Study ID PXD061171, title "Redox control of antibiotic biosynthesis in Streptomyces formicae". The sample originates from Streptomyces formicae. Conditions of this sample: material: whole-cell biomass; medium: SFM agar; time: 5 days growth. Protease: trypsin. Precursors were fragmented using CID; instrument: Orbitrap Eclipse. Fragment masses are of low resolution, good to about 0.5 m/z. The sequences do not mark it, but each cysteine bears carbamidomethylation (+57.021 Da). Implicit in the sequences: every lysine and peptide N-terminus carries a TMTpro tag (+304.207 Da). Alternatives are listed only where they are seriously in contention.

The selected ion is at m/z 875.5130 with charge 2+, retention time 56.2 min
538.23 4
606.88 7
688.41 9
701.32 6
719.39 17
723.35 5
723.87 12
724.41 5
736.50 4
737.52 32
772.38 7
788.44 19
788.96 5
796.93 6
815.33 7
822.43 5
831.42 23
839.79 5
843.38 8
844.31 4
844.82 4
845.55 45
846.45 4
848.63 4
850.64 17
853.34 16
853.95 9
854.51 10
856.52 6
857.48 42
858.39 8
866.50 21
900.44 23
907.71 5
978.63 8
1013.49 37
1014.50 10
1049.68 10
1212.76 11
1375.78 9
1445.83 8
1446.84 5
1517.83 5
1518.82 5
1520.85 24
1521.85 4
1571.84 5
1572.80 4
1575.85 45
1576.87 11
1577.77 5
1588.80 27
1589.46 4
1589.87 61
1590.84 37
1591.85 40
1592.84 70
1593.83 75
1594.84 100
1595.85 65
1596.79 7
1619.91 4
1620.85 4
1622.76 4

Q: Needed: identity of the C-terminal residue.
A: Residue: arginine (R).

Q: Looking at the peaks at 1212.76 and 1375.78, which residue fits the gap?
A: Between the peaks lies a gap of 163.02, matching tyrosine (Y), for which the residue mass is 163.06.

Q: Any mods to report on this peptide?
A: Nope.

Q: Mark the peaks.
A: 538.23: y(4); 701.32: y(5) +Y; 772.38: y(6) +A; 843.38: y(7) +A; 900.44: y(8) +G; 1013.49: y(9) +L; 737.52: b(1) +K; 850.64: b(2) +L; 907.71: b(3) +G; 978.63: b(4) +A; 1049.68: b(5) +A; 1212.76: b(6) +Y; 606.88: b(6) 2+; 1375.78: b(7) +Y; 688.41: b(7) 2+; 1446.84: b(8) +A; 723.87: b(8) 2+; 1575.85: b(9) +E; 788.44: b(9) 2+; 866.50: prec-H2O 2+; 844.31: y(7) isotope; 1014.50: y(9) isotope; 1576.87: b(9) isotope

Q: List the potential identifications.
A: KLGAAYYAER, very strong